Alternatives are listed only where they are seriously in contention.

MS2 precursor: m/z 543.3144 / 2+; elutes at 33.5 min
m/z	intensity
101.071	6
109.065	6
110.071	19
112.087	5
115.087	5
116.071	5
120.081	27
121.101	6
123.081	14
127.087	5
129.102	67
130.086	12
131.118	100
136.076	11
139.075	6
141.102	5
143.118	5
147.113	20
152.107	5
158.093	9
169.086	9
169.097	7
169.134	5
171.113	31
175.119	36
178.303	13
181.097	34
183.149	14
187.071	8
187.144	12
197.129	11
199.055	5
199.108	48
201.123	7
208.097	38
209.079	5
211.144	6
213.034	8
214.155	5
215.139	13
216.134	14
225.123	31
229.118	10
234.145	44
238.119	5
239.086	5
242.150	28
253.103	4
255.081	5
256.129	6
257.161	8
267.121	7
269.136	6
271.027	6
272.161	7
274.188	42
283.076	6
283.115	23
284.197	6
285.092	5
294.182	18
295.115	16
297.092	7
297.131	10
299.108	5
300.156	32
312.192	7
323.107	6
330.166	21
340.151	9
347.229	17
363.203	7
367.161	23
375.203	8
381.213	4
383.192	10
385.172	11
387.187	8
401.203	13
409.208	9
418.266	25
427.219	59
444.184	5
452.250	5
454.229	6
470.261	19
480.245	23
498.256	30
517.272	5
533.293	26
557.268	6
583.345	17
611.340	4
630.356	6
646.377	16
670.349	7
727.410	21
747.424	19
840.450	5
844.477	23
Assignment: LQPTIDALSK (0.99)
Modified residues: none
Calculated monoisotopic mass: 1084.6128 Da
Cleavages seen: 8 of 9
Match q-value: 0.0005
Protein: Carbonic anhydrase (O3P69_006338, A0AAW0U2T6)
Protein positions: 606-615
Measured neutral mass: 1084.614 Da
Explained peaks: 147.113 y1, 234.145 y2, 347.229 y3, 418.266 y4, 533.293 y5, 646.377 y6, 747.424 y7, 844.477 y8, 242.150 b2, 129.102 y1-H2O, 130.086 y1-NH3, 216.134 y2-H2O, 225.123 b2-NH3, 214.155 a2, 101.071 immonium Q

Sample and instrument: Sample species: Scylla paramamosain. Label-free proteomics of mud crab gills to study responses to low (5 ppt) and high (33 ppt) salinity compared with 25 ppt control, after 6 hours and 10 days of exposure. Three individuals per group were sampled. Peptides were generated by digestion with trypsin. The spectra come from Orbitrap Fusion Lumos, and fragmentation was by HCD.